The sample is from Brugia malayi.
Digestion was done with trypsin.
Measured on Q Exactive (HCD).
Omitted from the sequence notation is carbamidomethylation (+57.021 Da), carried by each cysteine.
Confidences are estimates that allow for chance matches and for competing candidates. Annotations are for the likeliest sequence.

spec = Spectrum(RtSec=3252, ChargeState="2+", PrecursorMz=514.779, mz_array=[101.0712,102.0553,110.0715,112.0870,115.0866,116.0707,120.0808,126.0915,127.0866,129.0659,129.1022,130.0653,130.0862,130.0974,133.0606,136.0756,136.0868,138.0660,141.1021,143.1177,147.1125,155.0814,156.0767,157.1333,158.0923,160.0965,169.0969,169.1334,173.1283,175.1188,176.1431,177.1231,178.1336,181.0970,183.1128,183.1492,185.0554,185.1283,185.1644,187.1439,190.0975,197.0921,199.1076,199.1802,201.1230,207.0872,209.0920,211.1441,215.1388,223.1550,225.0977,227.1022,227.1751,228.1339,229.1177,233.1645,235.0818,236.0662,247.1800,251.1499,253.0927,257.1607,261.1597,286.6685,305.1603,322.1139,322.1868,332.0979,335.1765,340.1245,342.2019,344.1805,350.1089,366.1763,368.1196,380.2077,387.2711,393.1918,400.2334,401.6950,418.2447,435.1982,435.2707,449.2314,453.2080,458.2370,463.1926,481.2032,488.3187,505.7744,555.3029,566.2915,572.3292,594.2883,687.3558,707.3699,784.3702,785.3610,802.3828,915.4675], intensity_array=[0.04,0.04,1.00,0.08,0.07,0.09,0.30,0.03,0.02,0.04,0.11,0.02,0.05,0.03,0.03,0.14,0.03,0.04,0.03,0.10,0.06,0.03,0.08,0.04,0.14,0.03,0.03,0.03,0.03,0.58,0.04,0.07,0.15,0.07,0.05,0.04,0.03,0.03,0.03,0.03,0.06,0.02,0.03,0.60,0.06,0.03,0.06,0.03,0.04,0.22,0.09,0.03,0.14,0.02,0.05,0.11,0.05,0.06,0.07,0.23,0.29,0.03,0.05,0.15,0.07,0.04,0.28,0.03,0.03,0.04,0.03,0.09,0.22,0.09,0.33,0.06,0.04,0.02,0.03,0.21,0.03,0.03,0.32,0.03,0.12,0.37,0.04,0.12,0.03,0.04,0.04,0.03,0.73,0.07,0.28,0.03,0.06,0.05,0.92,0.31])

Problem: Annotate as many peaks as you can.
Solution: 110.0715 -> imm H, 112.0870 -> imm R-NH3, 120.0808 -> imm F, 158.0923 -> y1-NH3, 175.1188 -> y1, 199.1802 -> a2, 201.1230 -> int LD-CO, 223.1550 -> int HL-CO, 225.0977 -> int DH-CO, 227.1751 -> b2, 229.1177 -> int LD, 233.1645 -> int LF-CO, 251.1499 -> int HL, 253.0927 -> int DH, 261.1597 -> int LF, 286.6685 -> y4++, 305.1603 -> y2-NH3, 322.1868 -> y2, 335.1765 -> y5-H2O++, 342.2019 -> b3, 344.1805 -> y5++, 366.1763 -> int DHL, 368.1196 -> int DDH, 401.6950 -> y6++, 418.2447 -> y3-NH3, 435.2707 -> y3, 449.2314 -> y7-H2O++, 458.2370 -> y7++, 481.2032 -> int LDDH, 505.7744 -> p-H2O++, 555.3029 -> y4-NH3, 566.2915 -> a5, 572.3292 -> y4, 594.2883 -> b5, 687.3558 -> y5, 707.3699 -> b6, 784.3702 -> y6-H2O, 785.3610 -> y6-NH3, 802.3828 -> y6, 915.4675 -> y7

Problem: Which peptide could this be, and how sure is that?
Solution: ILDDHLFR 99%

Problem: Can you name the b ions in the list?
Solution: b2, b3, b5 and b6.

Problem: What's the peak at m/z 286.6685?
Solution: The peak at m/z 286.6685 is the ion y4++, which here means the last 4 residues (HLFR), charge 2+.